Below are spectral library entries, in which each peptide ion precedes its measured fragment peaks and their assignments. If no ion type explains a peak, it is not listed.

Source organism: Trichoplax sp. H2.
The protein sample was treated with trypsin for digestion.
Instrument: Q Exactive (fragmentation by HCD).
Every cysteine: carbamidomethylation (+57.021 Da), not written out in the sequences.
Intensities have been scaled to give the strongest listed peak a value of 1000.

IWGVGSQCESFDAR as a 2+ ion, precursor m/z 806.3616
#1 120.080 102 [Imm-F]
#2 158.093 65 [y1-NH3]
#3 159.091 155 [Imm-W]
#4 175.118 249 [y1]
#5 187.072 67 [int. DA]
#6 244.107 347 [int. WG]
#7 246.155 1000 [y2]
#8 272.175 522 [a2]
#9 300.170 728 [b2]
#10 357.191 973 [b3]
#11 361.180 113 [y3]
#12 595.285 159 [y5]
#13 724.325 80 [y6]
#14 749.820 138 [y13^2+]
#15 884.357 324 [y7]
#16 1012.418 92 [y8]
#17 1099.440 78 [y9]
#18 1156.474 923 [y10]
#19 1255.543 261 [y11]
#20 1312.559 907 [y12]
Chance of being right: 0.99